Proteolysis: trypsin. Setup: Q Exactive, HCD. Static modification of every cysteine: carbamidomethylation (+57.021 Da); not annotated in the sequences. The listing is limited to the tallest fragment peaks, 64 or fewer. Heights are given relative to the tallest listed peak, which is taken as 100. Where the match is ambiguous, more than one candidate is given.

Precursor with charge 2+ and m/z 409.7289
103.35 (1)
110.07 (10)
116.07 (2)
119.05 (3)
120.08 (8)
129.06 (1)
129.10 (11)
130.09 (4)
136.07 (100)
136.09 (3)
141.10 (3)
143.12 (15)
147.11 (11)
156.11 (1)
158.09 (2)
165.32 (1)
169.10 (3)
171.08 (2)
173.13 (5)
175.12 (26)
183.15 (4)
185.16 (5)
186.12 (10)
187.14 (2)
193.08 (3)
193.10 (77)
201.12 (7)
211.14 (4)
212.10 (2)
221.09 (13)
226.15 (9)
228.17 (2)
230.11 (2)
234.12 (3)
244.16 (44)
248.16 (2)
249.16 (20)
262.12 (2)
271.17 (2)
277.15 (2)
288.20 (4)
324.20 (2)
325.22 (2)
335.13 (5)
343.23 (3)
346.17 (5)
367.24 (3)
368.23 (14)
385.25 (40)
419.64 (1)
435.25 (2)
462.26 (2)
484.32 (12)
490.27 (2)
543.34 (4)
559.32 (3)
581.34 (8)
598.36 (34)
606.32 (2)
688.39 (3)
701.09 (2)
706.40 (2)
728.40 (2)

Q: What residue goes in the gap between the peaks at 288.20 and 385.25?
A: Observed difference: 97.05. Matching residue: proline (P). Residue mass: 97.05.

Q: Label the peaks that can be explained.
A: y1 +R (175.12), y2 +L (288.20), y3 +P (385.25), y4 +V (484.32), y5 +N (598.36), b2 +GY (221.09), b3 +N (335.13), y1-NH3 (158.09), y2-NH3 (271.17), y3-H2O (367.24), y3-NH3 (368.23), y5-NH3 (581.34), a2 (193.10), internal PL-CO (183.15), internal PL (211.14), imm(Y) (136.07)

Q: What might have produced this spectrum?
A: GYNVPLR, probability 0.98

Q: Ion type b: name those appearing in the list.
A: b2 and b3.

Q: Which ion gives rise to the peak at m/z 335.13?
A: m/z 335.13 is assigned as b3, that is, the first 3 residues (GYN), charge 1+.

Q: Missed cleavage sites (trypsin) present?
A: None present.